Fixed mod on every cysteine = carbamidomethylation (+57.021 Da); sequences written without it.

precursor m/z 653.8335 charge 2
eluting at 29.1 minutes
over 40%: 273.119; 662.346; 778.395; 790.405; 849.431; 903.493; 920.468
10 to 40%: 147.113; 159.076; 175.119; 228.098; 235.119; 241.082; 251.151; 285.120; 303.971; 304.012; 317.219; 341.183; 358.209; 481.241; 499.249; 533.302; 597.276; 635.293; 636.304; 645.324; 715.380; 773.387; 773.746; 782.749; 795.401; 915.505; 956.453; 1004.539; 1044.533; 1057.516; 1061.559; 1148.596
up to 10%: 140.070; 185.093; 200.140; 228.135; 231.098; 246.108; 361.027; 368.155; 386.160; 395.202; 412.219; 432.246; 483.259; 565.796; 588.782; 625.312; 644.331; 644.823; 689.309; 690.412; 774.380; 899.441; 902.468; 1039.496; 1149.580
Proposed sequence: GTSGTIQEGSITR
Reliability: 99%
Molecular formula: C52H91N17O22 | Calculated monoisotopic mass: 1305.6525 Da | Explained intensity: 37% | Protein match: Nuclear receptor corepressor 1 (NCOR1, A0AAA9RZH3) | Precursor neutral mass: 1305.652 Da | Order not fixed by the main ion series: G1-T2, G9-T12
Interpreted peaks: [(159.076, "b2+"), (175.119, "y1+"), (228.098, "b3-H2O+"), (246.108, "b3+"), (285.120, "b4-H2O+"), (499.249, "b6-H2O+"), (533.302, "y5+"), (565.796, "y11-H2O++"), (644.331, "y6-H2O+"), (644.823, "parent-H2O++"), (645.324, "b7+"), (662.346, "y6+"), (790.405, "y7+"), (903.493, "y8+"), (1004.539, "y9+"), (1044.533, "y10-NH3+"), (1061.559, "y10+"), (1148.596, "y11+")]

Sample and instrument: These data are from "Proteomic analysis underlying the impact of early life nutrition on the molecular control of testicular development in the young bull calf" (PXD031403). The sample under study is from Bos taurus. For digestion, trypsin was used. MS/MS on Q Exactive, fragmentation by HCD.